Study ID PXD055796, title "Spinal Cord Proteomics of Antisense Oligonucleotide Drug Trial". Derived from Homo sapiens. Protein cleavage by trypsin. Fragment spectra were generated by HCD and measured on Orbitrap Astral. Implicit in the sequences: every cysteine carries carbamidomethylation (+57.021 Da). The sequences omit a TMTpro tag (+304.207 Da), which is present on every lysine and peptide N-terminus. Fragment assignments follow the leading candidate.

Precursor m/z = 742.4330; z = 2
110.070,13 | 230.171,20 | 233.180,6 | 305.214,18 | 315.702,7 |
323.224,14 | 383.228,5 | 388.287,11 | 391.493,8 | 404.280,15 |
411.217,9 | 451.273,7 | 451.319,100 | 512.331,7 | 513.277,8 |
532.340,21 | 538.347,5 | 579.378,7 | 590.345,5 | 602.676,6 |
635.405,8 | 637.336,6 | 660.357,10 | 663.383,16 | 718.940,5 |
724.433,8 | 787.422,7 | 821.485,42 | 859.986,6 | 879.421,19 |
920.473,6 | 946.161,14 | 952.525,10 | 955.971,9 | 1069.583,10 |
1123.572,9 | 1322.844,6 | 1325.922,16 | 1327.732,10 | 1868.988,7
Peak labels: y1 +K 451.32, y3 +CL 724.43, y4 +P 821.49, y5 +M 952.53, b1 +V 404.28, b2 +Q 532.34, b3 +M 663.38, intact tag 305.21
Best candidate: VQMPCLK
Posterior probability: 99%
Modifications: only the fixed ones
Elemental formula: C53[13C]14H116N12[15N]4O16S2
Share of listed intensity explained: 45%
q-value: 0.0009
Source protein: Protein AHNAK2 (AHNAK2, Q8IVF2)
Organism: Homo sapiens
Neutral mass: 1482.851 Da